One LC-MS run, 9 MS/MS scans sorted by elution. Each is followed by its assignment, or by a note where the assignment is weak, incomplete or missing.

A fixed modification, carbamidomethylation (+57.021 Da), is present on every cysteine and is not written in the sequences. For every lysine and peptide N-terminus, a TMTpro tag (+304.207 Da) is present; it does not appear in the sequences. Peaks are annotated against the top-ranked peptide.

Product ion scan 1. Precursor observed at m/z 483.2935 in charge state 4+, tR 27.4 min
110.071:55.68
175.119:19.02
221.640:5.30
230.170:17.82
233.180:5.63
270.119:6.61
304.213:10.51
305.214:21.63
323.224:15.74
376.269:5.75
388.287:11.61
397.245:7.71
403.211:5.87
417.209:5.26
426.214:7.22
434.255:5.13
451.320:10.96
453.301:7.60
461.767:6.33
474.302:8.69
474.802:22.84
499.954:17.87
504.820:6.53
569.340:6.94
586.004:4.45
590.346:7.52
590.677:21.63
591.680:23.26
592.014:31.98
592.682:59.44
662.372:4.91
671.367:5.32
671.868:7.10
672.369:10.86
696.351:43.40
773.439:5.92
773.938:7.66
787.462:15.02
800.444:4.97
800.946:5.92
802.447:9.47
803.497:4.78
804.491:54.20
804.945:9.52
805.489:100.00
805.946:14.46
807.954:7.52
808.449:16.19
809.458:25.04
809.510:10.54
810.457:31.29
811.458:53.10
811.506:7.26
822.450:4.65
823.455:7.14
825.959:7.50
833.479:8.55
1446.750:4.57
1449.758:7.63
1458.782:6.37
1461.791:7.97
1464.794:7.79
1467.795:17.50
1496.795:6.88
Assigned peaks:
| m/z | ion |
|---|---|
| 175.119 | y1 |
| 304.213 | y2++ |
| 305.214 | intact tag |
| 397.245 | y4++ |
| 461.767 | y5++ |
| 504.820 | b4++ |
| 569.340 | b5++ |
| 662.372 | b7++ |
Proposed sequence: KPSSEEGKR
ID confidence: 40%
Runners-up: -
Measured neutral mass: 1929.145 Da

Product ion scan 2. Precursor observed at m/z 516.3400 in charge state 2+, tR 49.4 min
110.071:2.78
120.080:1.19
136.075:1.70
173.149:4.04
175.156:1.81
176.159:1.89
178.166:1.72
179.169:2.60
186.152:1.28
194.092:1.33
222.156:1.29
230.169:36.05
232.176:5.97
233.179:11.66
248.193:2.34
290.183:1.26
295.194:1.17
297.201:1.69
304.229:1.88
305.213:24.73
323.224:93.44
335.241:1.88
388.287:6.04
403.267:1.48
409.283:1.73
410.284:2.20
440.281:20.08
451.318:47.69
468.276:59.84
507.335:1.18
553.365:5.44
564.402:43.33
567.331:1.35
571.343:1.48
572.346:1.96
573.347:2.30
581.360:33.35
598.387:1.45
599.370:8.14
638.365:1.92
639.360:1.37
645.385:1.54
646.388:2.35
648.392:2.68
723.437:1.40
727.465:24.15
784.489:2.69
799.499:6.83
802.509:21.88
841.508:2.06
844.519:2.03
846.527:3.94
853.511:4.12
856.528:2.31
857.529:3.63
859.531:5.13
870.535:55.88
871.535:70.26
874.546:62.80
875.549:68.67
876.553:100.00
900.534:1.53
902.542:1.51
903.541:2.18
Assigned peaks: none made
Proposed sequence: unassigned
Measured neutral mass: 1030.665 Da

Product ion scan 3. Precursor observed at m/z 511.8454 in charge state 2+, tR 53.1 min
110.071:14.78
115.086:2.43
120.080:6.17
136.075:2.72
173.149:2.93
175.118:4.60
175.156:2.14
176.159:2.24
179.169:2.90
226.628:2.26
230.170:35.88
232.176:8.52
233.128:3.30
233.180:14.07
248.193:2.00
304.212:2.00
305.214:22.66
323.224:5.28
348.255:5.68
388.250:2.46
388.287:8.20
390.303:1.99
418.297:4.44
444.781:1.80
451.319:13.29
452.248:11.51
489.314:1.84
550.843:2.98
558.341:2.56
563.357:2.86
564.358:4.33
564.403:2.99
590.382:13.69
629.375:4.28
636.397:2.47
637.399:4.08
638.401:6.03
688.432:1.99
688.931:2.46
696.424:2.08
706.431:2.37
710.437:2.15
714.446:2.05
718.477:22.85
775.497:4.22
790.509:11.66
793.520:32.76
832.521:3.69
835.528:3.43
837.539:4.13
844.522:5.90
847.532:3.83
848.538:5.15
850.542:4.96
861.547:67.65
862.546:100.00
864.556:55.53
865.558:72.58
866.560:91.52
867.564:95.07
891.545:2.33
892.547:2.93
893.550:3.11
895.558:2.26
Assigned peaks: none made
Proposed sequence: unidentified
Measured neutral mass: 1021.676 Da

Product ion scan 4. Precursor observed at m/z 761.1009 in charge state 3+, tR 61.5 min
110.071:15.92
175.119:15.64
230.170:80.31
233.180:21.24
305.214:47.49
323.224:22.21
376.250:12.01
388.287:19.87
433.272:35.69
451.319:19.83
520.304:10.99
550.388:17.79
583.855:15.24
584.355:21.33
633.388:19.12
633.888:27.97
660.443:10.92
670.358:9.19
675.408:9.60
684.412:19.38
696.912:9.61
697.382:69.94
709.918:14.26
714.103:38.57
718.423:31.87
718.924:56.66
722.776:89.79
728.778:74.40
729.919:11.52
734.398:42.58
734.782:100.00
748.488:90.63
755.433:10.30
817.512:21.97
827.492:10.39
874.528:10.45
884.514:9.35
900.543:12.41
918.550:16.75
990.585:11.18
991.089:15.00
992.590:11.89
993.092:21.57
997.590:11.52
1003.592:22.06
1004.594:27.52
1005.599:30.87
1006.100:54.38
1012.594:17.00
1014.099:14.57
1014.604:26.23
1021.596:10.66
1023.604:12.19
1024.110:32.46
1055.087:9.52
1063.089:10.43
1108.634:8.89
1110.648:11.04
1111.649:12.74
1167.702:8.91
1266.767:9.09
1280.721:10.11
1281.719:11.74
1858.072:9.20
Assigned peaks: none made
Proposed sequence: unassigned
Measured neutral mass: 2280.281 Da

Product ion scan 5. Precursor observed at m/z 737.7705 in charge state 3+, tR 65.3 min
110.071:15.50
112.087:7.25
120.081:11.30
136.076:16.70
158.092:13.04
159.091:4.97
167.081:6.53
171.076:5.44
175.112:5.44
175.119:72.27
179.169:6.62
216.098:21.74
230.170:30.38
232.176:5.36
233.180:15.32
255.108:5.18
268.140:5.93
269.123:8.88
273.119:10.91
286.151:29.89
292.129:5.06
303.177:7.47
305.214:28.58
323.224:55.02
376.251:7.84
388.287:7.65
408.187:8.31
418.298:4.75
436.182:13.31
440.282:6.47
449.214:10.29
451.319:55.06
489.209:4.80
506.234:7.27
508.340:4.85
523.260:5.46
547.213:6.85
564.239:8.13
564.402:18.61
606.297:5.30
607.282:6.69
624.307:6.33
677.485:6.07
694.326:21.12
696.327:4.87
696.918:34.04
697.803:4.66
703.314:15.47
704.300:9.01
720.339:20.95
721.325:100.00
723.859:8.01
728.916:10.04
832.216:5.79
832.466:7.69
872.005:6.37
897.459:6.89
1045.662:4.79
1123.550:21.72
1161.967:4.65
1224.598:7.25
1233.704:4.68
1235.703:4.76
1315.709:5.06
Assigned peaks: none made
Proposed sequence: unidentified
Measured neutral mass: 2210.290 Da

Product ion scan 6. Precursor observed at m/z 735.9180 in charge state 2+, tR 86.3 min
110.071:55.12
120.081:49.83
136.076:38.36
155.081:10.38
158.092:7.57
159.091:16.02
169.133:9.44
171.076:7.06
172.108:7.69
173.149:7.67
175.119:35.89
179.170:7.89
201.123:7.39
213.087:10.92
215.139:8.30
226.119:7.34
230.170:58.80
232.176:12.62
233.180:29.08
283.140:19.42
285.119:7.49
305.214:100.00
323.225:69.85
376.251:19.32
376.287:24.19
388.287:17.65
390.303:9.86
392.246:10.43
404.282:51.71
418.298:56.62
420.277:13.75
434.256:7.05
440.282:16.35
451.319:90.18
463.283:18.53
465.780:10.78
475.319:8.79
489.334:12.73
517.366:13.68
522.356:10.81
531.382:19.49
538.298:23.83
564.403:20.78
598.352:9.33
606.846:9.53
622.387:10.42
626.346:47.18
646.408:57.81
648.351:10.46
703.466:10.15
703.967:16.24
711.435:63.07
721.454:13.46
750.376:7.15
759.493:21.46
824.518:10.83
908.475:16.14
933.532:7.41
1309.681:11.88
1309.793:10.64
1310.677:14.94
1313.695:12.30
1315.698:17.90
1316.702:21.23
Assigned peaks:
| m/z | ion |
|---|---|
| 120.081 | F immonium |
| 136.076 | Y immonium |
| 158.092 | y1-NH3 |
| 175.119 | y1 |
| 305.214 | intact tag |
| 376.251 | b1 |
| 475.319 | b2 |
| 538.298 | y4 |
| 622.387 | b3 |
| 721.454 | b4 |
| 750.376 | y6 |
| 933.532 | b6 |
Proposed sequence: AVFVPDIYSR
ID confidence: 70%
Runners-up: -
Measured neutral mass: 1469.821 Da

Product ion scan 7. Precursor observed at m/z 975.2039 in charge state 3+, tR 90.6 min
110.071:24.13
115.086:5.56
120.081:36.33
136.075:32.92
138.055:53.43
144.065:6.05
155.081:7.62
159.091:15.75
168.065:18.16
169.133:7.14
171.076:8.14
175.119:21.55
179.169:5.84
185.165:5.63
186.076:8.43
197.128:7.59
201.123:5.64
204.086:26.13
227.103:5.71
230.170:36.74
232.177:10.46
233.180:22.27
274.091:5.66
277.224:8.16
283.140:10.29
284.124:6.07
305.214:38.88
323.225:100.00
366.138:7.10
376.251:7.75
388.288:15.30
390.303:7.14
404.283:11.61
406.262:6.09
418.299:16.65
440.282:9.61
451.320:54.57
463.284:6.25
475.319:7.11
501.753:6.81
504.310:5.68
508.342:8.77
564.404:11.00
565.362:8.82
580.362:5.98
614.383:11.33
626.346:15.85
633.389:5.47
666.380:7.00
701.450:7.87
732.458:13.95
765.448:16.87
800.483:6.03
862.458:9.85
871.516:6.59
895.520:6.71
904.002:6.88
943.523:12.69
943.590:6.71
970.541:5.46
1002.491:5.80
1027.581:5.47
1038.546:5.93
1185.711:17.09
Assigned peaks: none made
Proposed sequence: unassigned
Measured neutral mass: 2922.590 Da

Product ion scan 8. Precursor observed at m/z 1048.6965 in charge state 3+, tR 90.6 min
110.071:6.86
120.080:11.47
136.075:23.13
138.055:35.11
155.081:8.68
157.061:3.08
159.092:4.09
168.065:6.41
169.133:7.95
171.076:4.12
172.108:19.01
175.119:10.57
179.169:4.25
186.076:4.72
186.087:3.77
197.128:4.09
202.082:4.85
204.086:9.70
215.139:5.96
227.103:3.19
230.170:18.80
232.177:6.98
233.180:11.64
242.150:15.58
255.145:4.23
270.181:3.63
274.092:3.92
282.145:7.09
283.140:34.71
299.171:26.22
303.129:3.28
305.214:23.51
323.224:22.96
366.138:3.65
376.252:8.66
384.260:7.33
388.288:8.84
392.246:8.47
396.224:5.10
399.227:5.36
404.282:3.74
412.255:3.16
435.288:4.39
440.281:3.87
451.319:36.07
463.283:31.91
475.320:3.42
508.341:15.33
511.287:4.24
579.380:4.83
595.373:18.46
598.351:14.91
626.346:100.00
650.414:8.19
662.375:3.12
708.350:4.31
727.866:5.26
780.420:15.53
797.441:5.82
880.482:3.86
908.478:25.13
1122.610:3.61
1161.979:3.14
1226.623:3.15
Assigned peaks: none made
Proposed sequence: unknown
Measured neutral mass: 3143.068 Da

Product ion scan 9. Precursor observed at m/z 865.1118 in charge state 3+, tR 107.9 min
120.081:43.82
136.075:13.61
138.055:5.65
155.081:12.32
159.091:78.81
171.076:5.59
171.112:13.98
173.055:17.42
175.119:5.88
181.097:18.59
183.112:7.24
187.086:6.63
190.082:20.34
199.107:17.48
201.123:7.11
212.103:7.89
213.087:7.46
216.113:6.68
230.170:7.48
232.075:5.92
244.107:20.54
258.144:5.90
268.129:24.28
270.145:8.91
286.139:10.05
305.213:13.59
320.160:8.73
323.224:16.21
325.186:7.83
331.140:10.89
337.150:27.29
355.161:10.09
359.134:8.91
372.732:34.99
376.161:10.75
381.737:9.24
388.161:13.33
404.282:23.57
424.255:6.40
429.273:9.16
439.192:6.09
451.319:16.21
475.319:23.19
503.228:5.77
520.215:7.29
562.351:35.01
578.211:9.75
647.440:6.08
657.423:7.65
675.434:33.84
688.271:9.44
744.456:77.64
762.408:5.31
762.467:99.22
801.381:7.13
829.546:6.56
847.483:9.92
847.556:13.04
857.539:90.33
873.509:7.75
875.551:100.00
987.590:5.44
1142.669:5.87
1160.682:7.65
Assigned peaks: none made
Proposed sequence: no peptide assigned
Measured neutral mass: 2592.314 Da

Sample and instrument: The sample was sourced from Homo sapiens. Proteolytic enzyme: trypsin. MS instrument: Orbitrap Exploris 480 | fragmentation: HCD.